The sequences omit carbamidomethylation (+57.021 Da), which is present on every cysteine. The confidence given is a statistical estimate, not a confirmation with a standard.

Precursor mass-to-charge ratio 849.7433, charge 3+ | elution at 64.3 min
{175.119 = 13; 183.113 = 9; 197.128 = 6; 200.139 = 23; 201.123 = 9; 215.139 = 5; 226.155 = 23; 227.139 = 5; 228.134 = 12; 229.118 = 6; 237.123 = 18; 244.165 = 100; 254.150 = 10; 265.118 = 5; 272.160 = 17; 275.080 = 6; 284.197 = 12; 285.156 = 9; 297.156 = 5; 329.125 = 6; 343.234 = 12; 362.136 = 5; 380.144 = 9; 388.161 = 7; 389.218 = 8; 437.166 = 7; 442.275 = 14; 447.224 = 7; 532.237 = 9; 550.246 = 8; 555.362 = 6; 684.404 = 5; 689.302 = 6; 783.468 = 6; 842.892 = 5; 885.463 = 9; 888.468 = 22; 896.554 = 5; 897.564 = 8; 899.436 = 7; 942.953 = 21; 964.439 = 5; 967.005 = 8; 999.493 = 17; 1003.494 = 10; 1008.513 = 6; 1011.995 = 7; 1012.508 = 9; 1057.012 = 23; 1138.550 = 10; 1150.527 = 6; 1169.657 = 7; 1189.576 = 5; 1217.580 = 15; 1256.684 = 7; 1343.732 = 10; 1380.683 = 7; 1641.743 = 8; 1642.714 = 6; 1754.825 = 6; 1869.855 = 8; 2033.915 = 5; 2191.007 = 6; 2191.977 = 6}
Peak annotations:
244.165	y(2)
343.234	y(3)
842.892	y(13)^2
899.436	y(14)^2
942.953	y(15)^2
999.493	y(16)^2
1057.012	y(17)^2
1138.550	y(18)^2
1217.580	y(20)^2
272.160	b(3)
550.246	b(5)
226.155	y(2)-H2O
227.139	y(2)-NH3
254.150	b(3)-H2O
532.237	b(5)-H2O
362.136	int(TYD-H2O)
380.144	int(TYD)
437.166	int(GTYD)
Suggested sequence: IGTYDISIRPYEDCCTLFVPK (0.90)
Modified residues: only the fixed ones | Theoretical neutral mass: 2546.2185 Da | Precursor error: -4.1 ppm | Intensity explained: 44% | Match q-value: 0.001 | Stretches of unproven order: G2-T3, R9-F18, P20-K21

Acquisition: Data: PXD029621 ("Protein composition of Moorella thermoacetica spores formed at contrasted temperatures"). Sample: Moorella thermoacetica ATCC 39073. The sample: strain: ATCC 39073; material: spores; treatment: sporulation at 55 °C; medium: meat liver agar; extract: total spore protein extract. Digestion was done with trypsin. Mass spectrometer Exactive Plus, fragmentation HCD.